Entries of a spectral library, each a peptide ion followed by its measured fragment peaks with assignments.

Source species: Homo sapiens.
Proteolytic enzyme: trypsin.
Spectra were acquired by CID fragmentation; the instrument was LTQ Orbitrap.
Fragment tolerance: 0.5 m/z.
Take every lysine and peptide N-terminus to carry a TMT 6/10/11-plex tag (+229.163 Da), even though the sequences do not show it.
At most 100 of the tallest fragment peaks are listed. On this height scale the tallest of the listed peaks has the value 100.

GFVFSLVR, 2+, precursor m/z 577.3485
175.04,21 = y1; 216.98,6; 230.12,11; 257.33,6
287.01,12 = b1; 375.12,40; 376.17,16; 384.22,8
387.09,5 = y3; 406.18,10 = a2; 427.80,12; 431.56,4
434.46,29 = y7 2+ or b2; 437.60,4; 456.87,5; 472.21,4
474.04,4; 477.18,25; 478.35,6; 483.84,6
484.64,32; 505.24,6 = a3; 522.87,7; 533.24,38 = b3
534.22,8 = b3 isotope; 537.46,4; 550.45,4; 554.39,4
555.99,21; 559.31,5; 561.88,5; 562.60,11
564.36,6; 565.24,21; 568.24,50 = precursor-H2O 2+; 569.04,6
570.77,27; 571.39,21; 590.31,6; 591.27,5
593.32,4; 603.25,5 = y5-H2O; 604.27,6 = y5-NH3; 607.36,4
617.75,17; 621.30,9 = y5; 622.02,7; 627.05,31
628.07,7; 629.05,7; 637.70,10; 644.47,5
649.19,5; 652.14,4; 660.01,4; 668.53,20
673.36,5; 677.90,28; 680.28,37 = b4; 693.64,5
700.16,4; 708.90,8; 720.29,23 = y6; 721.26,11 = y6 isotope
725.81,11; 731.23,5; 735.32,7; 749.13,26
749.78,16; 750.54,11; 762.27,14; 767.34,39 = b5
768.44,14 = b5 isotope; 770.63,5; 785.78,4; 796.90,6
805.19,11; 810.57,9; 852.35,8; 853.76,4
854.75,5; 862.57,21 = b6-H2O; 863.29,9; 867.26,6
868.21,4; 880.33,74 = b6; 881.33,28 = b6 isotope; 924.49,19
925.18,10; 951.45,9; 952.28,8; 967.30,6
978.47,7; 979.62,89 = b7; 982.60,11; 995.36,45
996.49,100; 997.41,62; 998.20,13; 999.38,13
Chance of being right: 99%

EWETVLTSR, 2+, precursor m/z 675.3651
230.09,25; 245.05,7 = y2-NH3; 262.07,5 = y2; 310.30,4
328.13,5; 331.20,26 = a1; 346.14,8 = y3-NH3; 359.17,60 = b1
363.09,7 = y3; 376.25,4; 379.36,3; 416.09,5
428.64,8; 457.09,3; 459.32,11; 476.19,12 = y4
505.38,7; 517.26,12 = a2; 535.83,4; 545.09,42 = b2
575.25,9 = y5; 579.23,4; 583.66,3; 585.37,3
604.58,4; 626.63,6; 629.42,6; 632.38,9
635.24,6; 636.07,5; 641.16,4; 644.10,21
645.19,6; 646.42,42 = a3; 648.81,4; 652.11,7
653.50,100; 656.23,3 = b3-H2O; 657.47,11; 658.44,7
659.33,4; 660.27,11; 663.91,4; 664.65,3
666.33,93 = precursor-H2O 2+; 667.38,5; 704.29,6; 717.26,3
726.62,3; 731.38,4; 756.04,6; 757.22,15 = b4-H2O
758.15,4 = b4-H2O isotope; 761.04,4; 775.32,36 = b4; 776.67,3
784.49,10; 786.42,7; 787.31,5; 802.56,3
805.28,25 = y7; 806.24,7 = y7 isotope; 830.31,9; 835.85,3
846.40,5 = a5; 847.35,5; 848.34,4; 856.49,19
857.84,5; 858.52,4; 874.35,68 = b5; 875.40,14 = b5 isotope
947.39,3; 973.41,4 = y8-H2O; 987.52,64 = b6; 988.43,11 = b6 isotope
989.06,4; 991.40,86 = y8; 992.40,24 = y8 isotope; 993.28,3
1044.53,6; 1070.46,8 = b7-H2O; 1071.35,4 = b7-H2O isotope; 1088.47,22 = b7
1089.40,5 = b7 isotope; 1102.49,4; 1120.56,21; 1121.43,5
1139.57,8; 1147.56,4 = a8; 1156.36,3; 1157.45,11 = b8-H2O
1173.45,4; 1174.50,16; 1175.61,19 = b8; 1191.49,84
1192.52,84; 1193.55,28; 1194.57,7; 1195.54,5
Chance of being right: 99%

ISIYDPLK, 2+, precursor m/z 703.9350
230.16,5; 315.18,2 = a1; 343.15,5 = b1; 376.21,9 = y1
377.23,1 = y1 isotope; 430.25,4 = b2; 515.29,2 = a3; 525.34,2
543.38,6 = b3; 568.45,1; 585.21,2; 586.44,100 = y3
608.72,2; 632.21,1; 644.65,3; 678.35,2
682.01,1; 682.85,3; 683.52,2 = y4-H2O; 686.12,1
687.64,5; 688.92,1; 692.59,1; 695.03,9 = precursor-H2O 2+
716.35,1; 724.20,1; 747.42,1; 749.35,2
763.13,1; 779.00,1; 803.24,2; 812.70,1
820.50,2; 821.56,91 = b5; 844.13,1; 864.41,4 = y5
977.64,3 = y6; 1031.49,2 = b7; 1064.56,9 = y7; 1065.44,2 = y7 isotope
1177.67,2; 1248.67,5; 1249.89,4
Chance of being right: 99%